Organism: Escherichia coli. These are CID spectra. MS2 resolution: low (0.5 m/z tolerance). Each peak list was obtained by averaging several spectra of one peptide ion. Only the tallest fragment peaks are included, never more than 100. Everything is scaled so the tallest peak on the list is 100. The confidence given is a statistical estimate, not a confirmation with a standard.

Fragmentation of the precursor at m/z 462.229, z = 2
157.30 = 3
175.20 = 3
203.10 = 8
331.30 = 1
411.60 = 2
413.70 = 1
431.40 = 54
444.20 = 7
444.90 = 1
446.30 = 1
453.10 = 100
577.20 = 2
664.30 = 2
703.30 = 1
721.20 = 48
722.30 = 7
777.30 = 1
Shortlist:
1) TTGSMDALK, probability 99%
Elemental formula: C37H66N10O15S
Share of listed intensity explained: 70%
Bond coverage: 3 of 8
Protein: L-arabinose-binding periplasmic protein (araF, P02924)
Location: 175-183
Species: Escherichia coli
Order taken from the database: G3-D6, A7-L8
Peak labels:
453.10 precursor-H2O++
721.20 y7
203.10 b2
722.30 y7 M+1
175.20 a2
777.30 b8
331.30 y3